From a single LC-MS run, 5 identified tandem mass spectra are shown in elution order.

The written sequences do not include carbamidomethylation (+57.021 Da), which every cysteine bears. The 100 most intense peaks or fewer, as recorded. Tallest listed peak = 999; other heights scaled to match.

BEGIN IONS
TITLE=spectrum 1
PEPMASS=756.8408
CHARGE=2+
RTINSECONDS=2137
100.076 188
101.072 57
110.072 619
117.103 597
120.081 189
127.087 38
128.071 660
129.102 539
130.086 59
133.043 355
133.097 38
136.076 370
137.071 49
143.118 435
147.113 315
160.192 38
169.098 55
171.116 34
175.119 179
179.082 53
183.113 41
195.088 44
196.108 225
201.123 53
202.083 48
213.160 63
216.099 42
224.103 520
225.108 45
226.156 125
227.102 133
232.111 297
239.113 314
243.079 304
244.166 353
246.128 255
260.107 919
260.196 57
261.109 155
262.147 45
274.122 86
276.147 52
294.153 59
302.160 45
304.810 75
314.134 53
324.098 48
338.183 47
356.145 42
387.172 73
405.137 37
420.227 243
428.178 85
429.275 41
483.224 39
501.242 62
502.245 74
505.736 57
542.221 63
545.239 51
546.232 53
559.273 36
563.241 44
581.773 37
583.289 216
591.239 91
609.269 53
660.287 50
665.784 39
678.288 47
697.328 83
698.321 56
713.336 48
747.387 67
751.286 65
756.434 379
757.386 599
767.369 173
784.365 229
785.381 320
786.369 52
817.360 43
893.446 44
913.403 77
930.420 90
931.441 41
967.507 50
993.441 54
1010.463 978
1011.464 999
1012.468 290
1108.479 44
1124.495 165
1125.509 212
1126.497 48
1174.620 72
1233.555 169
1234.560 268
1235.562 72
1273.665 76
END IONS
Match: VCKNPESNYCLK at M+1 (0.85)
Source protein: All-trans-retinol dehydrogenase [NAD(+)] ADH1B (ADH1B, P00325)
Residues: 103-114
Marked peaks:
129.102  y1-H2O
130.086  y1-NH3
133.043  C(cam) immonium
136.076  Y immonium
147.113  y1
232.111  a2
260.107  b2
260.196  y2
261.109  b2 M+1
314.134  int PES
420.227  y3
428.178  int NPES
502.245  b4
505.736  y8++
583.289  y4
591.239  int PESNY
697.328  y5
784.365  y6
913.403  y7
993.441  y8-NH3
1010.463  y8
1011.464  y8 M+1
1012.468  y8 M+2
1124.495  y9

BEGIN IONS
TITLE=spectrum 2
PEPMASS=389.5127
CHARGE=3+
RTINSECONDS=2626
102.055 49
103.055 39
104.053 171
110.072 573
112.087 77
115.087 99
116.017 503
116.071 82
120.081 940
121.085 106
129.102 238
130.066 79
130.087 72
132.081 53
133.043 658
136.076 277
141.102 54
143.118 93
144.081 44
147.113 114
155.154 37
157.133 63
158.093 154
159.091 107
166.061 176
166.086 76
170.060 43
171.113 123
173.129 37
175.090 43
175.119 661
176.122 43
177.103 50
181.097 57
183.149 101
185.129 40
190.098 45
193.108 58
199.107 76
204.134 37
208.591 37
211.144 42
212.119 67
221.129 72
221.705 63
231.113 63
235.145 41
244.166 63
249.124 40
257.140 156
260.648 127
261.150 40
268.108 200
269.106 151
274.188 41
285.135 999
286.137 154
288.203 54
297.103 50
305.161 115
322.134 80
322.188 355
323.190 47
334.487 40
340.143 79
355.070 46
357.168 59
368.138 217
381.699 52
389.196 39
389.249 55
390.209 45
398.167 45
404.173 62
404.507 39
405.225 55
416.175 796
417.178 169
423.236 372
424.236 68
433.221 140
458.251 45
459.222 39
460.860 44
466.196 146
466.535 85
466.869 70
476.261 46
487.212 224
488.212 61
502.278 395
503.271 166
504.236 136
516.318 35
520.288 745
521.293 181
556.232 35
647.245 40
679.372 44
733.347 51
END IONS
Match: FHMACPTFR (0.99)
Source protein: F-box only protein 3 (FBXO3, Q9UK99)
Residues: 399-407
Marked peaks:
104.053  M immonium
110.072  H immonium
112.087  R-NH3 immonium
120.081  F immonium
121.085  F immonium M+1
133.043  C(cam) immonium
158.093  y1-NH3
171.113  int PT-CO
175.119  y1
176.122  y1 M+1
181.097  int PT-H2O
199.107  int PT
208.591  b3++
212.119  y3++
221.129  int TF-CO
231.113  int TF-H2O
249.124  int TF
257.140  a2
260.648  y4++
261.150  y4++ M+1
269.106  int HM
285.135  b2
286.137  b2 M+1
305.161  y2-NH3
322.188  y2
323.190  y2 M+1
340.143  int HMA
398.167  b3-H2O
405.225  y3-H2O
416.175  b3
417.178  b3 M+1
423.236  y3
424.236  y3 M+1
487.212  b4
488.212  b4 M+1
502.278  y4-H2O
520.288  y4
521.293  y4 M+1
647.245  b5
733.347  y6-H2O

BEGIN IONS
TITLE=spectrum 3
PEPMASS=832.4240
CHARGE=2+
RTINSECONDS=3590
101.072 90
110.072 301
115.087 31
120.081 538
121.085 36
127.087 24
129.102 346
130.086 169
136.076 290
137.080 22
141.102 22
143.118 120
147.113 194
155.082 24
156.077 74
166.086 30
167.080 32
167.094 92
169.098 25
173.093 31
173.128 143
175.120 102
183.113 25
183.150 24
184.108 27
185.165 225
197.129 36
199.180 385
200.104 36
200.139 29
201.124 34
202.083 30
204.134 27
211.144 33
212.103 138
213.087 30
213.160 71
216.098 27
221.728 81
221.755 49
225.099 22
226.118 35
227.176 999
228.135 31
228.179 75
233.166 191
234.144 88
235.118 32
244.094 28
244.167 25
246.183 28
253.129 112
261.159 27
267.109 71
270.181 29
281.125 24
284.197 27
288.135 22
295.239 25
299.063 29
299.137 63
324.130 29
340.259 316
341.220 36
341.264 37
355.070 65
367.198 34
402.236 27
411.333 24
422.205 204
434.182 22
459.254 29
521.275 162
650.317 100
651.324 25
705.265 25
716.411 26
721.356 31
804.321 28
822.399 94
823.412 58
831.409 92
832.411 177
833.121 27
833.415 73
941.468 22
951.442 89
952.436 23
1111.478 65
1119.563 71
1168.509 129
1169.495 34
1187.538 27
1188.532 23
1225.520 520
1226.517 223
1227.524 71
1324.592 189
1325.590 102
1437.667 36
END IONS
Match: LLLVGGCETAEVGMSK (0.99)
Source protein: NBAS subunit of NRZ tethering complex (NBAS, A2RRP1)
Residues: 250-265
Marked peaks:
129.102  y1-H2O
130.086  y1-NH3
147.113  y1
155.082  int TA-H2O
173.093  int TA
185.165  int LV-CO
199.180  a2
213.160  int LV
227.176  b2
228.179  b2 M+1
234.144  y2
270.181  int LVG
288.135  int VGM
340.259  b3
341.264  b3 M+1
422.205  y4
521.275  y5
650.317  y6
651.324  y6 M+1
721.356  y7
822.399  y8
823.412  precursor-H2O++
951.442  y9
1111.478  y10
1168.509  y11
1225.520  y12
1226.517  y12 M+1
1227.524  y12 M+2
1324.592  y13
1325.590  y13 M+1
1437.667  y14

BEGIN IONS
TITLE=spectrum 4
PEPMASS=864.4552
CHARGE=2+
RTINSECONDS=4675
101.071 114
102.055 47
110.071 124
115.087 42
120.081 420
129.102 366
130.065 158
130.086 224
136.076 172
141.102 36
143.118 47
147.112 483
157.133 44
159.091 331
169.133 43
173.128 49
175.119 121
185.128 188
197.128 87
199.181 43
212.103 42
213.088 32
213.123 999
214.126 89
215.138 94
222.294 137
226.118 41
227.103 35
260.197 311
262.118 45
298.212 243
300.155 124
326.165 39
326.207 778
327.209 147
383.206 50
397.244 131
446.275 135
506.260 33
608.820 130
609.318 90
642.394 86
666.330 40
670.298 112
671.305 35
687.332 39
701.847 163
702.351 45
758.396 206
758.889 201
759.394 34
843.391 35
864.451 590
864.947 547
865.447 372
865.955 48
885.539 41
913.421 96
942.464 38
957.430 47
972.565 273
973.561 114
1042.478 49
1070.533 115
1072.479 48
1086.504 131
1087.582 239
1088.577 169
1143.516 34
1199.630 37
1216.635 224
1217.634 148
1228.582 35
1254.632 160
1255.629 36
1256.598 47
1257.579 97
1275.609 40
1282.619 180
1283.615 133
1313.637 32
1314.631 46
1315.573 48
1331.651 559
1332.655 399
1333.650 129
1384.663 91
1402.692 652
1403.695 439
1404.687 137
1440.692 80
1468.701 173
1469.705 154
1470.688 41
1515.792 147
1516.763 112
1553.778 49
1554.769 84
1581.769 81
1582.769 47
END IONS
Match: (+42.01)-GILADEDSSRPVWLK (0.99)
Source protein: Fatty acid synthase (FASN, P49327)
Residues: 1430-1444
Marked peaks:
102.055  E immonium
129.102  y1-H2O
130.086  y1-NH3
147.112  y1
159.091  W immonium
169.133  int PV-CO
185.128  a2
197.128  int PV
213.123  b2
214.126  b2 M+1
260.197  y2
298.212  a3
300.155  int LAD
326.207  b3
327.209  b3 M+1
383.206  int PVW
397.244  b4
446.275  y3
608.820  y10++
609.318  y10++ M+1
642.394  y5
666.330  y11++
701.847  y12++
702.351  y12++ M+1
758.396  y13++
864.451  precursor++
864.947  precursor++ M+1
865.447  precursor++ M+2
865.955  precursor++ M+3
885.539  y7
972.565  y8
973.561  y8 M+1
1086.504  b10
1087.582  y9
1088.577  y9 M+1
1216.635  y10
1217.634  y10 M+1
1254.632  a12
1255.629  a12 M+1
1282.619  b12
1283.615  b12 M+1
1313.637  y11-H2O
1314.631  y11-NH3
1331.651  y11
1332.655  y11 M+1
1333.650  y11 M+2
1384.663  y12-H2O
1402.692  y12
1403.695  y12 M+1
1404.687  y12 M+2
1468.701  b13
1469.705  b13 M+1
1515.792  y13
1581.769  b14
1582.769  b14 M+1

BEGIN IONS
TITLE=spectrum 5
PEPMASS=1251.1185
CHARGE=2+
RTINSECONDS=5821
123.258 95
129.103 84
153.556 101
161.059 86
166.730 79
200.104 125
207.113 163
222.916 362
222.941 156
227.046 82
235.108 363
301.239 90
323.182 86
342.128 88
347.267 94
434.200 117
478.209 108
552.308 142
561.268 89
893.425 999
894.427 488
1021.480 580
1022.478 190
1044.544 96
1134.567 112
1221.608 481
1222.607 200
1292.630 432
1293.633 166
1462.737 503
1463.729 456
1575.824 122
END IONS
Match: SFAQFSQEIGLASLGAPDEYIEK at M+1 (0.90)
Source protein: Phenylalanine-4-hydroxylase (PAH, P00439)
Residues: 298-320
Marked peaks:
129.103  y1-H2O
200.104  int AQ
207.113  a2
235.108  b2
342.128  int PDE
434.200  b4
552.308  y4
893.425  y7
894.427  y7 M+1
1021.480  y9
1022.478  y9 M+1
1134.567  y10
1221.608  y11
1222.607  y11 M+1
1292.630  y12
1293.633  y12 M+1
1462.737  y14
1463.729  y14 M+1
1575.824  y15

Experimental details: Sample species: Homo sapiens. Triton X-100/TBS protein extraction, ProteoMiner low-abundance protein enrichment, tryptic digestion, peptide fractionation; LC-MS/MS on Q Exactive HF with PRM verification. Conditions of this sample: material: liver tissue; method: LC-MS/MS, Q Exactive HF. The proteins were cleaved with trypsin. Peptide fragmentation: HCD.